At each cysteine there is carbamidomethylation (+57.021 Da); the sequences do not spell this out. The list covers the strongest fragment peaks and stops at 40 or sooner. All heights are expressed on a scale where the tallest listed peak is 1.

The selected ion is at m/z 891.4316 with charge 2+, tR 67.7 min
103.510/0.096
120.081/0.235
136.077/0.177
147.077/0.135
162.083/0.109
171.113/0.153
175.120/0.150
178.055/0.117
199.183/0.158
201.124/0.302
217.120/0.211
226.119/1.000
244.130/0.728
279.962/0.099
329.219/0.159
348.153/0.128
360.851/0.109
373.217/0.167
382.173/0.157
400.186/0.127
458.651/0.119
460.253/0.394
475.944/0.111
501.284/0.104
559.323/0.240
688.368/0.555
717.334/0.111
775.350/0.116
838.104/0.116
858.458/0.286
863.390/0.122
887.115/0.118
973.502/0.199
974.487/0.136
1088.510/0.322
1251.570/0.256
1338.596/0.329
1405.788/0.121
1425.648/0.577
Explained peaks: 217.120 (y2 +PT); 373.217 (y3 +R); 460.253 (y4 +S); 559.323 (y5 +V); 688.368 (y6 +E); 858.458 (y8 +GI); 973.502 (y9 +D); 1088.510 (y10 +D); 1251.570 (y11 +Y); 1338.596 (y12 +S); 1425.648 (y13 +S); 244.130 (b3 +GSV); 226.119 (b3-H2O); 171.113 (int. GI); 201.124 (int. IS); 136.077 (Imm-Y)
Top hit: GSVISSYDDGIEVSRPT
Confidence: secure, 99%
Chemical formula: C75H120N20O30
Bond coverage: 12 of 16
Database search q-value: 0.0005
Observed mass: 1780.849 Da
Termini: one end was not made by the enzyme

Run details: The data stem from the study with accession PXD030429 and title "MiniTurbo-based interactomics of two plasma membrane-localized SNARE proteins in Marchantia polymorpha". Biological source: Marchantia polymorpha. Proteolysis: trypsin. MS/MS on Q Exactive, fragmentation by HCD.